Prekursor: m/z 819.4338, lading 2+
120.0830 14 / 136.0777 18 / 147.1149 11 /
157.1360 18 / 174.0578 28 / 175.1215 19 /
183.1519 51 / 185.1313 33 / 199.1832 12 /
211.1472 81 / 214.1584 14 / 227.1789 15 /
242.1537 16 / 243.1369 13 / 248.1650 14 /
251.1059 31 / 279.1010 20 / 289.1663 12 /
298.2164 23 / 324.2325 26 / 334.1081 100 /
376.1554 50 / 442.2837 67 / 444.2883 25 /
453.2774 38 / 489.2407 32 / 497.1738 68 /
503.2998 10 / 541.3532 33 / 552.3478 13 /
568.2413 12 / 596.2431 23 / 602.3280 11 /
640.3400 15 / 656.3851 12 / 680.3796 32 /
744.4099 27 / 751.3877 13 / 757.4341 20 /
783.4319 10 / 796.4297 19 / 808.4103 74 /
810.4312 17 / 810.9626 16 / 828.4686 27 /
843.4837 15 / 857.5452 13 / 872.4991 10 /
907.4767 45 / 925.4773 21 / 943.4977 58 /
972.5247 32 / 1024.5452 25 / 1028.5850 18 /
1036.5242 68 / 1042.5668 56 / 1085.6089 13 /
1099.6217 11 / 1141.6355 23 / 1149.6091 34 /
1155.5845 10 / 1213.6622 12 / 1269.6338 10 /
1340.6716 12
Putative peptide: DYPLIEVGTM(ox)TLNR (fairly confident)
Formula: C71H116N18O24S | Monoisotopic mass: 1636.8131 Da | Mass error: +24.4 ppm | Share of listed intensity explained: 37% | Cleavages seen: 10 of 13 | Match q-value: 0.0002 | Measured neutral mass: 1636.853 Da
Matched peaks: 136.0777: imm Y | 175.1215: y1 | 251.1059: a2 | 279.1010: b2 | 289.1663: y2 | 324.2325: int(PLI) | 376.1554: b3 | 453.2774: int(PLIE) | 489.2407: b4 | 503.2998: y4 | 552.3478: int(PLIEV) | 602.3280: b5 | 680.3796: y12++ | 744.4099: y7-CH4SO | 751.3877: y6 | 808.4103: y7 | 843.4837: y8-CH4SO | 907.4767: y8 | 972.5247: y9-CH4SO | 1036.5242: y9 | 1085.6089: y10-CH4SO | 1149.6091: y10
Likely interfering peptide: ALIANMVEGVSTGFTK/2 at m/z 819.44, with 147.1149: y1 | 185.1313: b2 | 248.1650: y2 | 298.2164: b3 | 640.3400: y6 | 796.4297: y8 | 925.4773: y9 | 1024.5452: y10 | 1155.5845: y11 | 1269.6338: y12 | 1340.6716: y13

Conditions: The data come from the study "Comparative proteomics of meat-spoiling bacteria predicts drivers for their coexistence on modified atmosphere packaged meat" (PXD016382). Conditions of this sample: material: bacterial cells; medium: meat simulation medium; time: exponential growth phase. Proteins were cut into peptides with trypsin. Instrument: Q Exactive HF-X; fragmentation: HCD.